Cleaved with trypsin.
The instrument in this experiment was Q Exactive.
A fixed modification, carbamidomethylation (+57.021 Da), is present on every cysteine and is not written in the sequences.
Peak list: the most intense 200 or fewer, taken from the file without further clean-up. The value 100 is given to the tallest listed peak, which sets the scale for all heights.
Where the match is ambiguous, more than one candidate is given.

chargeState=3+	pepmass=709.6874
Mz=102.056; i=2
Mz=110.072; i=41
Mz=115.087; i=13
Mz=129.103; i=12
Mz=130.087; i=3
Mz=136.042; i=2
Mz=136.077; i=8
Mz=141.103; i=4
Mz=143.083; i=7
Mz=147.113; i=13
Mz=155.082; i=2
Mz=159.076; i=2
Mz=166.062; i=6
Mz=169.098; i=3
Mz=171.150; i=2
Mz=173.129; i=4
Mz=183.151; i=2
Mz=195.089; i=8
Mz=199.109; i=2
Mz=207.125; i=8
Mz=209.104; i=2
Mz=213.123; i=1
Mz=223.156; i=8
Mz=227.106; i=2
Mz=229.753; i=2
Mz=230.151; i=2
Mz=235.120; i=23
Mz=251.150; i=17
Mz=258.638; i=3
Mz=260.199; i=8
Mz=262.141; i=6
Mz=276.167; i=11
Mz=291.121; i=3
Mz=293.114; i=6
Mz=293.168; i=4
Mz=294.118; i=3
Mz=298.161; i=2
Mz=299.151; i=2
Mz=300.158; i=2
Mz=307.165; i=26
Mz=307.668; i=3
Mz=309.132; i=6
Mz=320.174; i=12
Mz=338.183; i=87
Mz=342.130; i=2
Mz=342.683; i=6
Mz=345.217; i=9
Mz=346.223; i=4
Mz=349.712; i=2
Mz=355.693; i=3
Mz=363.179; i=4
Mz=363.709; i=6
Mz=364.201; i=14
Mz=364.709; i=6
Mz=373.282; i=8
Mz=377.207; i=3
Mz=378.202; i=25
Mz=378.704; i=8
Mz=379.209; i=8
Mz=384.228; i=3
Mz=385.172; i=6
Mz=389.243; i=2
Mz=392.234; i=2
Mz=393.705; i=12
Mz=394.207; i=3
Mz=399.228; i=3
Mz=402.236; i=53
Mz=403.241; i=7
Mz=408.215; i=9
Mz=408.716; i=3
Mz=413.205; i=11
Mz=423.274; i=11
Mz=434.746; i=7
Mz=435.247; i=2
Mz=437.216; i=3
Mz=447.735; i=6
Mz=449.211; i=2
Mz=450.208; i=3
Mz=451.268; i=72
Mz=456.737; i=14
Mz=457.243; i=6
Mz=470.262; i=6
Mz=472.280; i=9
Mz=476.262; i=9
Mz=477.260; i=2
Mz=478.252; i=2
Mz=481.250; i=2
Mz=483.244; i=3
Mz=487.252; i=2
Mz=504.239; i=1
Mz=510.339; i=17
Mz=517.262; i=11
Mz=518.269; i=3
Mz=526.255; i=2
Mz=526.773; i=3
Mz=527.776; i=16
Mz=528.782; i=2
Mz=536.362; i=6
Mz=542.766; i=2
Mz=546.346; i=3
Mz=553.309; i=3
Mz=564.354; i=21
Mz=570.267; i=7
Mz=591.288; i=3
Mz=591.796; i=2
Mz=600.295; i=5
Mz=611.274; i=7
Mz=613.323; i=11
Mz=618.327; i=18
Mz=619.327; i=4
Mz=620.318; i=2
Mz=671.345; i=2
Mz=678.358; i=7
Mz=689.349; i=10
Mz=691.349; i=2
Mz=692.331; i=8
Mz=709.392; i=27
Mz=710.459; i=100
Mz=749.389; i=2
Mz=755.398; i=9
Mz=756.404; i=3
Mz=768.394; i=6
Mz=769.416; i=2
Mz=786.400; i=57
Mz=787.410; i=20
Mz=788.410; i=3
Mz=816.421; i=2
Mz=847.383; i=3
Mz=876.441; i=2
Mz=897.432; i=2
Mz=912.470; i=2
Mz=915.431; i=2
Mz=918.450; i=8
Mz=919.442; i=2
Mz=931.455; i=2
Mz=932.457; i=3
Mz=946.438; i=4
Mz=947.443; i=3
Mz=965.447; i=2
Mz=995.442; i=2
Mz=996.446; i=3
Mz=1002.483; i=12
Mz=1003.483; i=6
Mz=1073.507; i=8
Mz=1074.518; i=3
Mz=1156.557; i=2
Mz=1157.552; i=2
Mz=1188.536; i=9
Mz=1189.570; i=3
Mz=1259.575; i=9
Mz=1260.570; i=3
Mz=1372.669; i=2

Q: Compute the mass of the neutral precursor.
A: That works out to 2126.040 Da: (m/z − 1.00728) × 3.

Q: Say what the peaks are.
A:
147.113  y1 +K
345.217  y3 +PT
402.236  y4 +G
517.262  y5 +D
689.349  y7 +AT
786.400  y8 +P
393.705  y8 2+
915.431  y9 +E
1002.483  y10 +S
1073.507  y11 +A
1188.536  y12 +D
1259.575  y13 +A
1372.669  y14 +L
143.083  b2 +AA
755.398  b8
378.202  b8 2+
434.746  b9 2+ +L
470.262  b10 2+ +A
527.776  b11 2+ +D
129.103  y1-H2O
130.087  y1-NH3
230.151  y2-H2O
384.228  y4-H2O
600.295  y6-H2O
768.394  y8-H2O
897.432  y9-H2O
931.455  b20-H2O 2+
115.087  a2
300.158  int(LAD)
363.179  int(APHG)
379.209  int(HGAI)
385.172  int(ASEP)
437.216  int(HLAD)
476.262  int(PHGAI)
613.323  int(PHGAIH)
102.056  imm. E
110.072  imm. H
346.223  y3 isotope
378.704  b8 2+ isotope
394.207  y8 2+ isotope
403.241  y4 isotope
435.247  b9 2+ isotope
518.269  y5 isotope
756.404  b8 isotope
787.410  y8 isotope
788.410  y8 2nd isotope
1003.483  y10 isotope
1074.518  y11 isotope
1260.570  y13 isotope

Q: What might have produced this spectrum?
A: AAPHGAIHLADASEPATDGPTK
Confidence: confident, 99%
Next best: -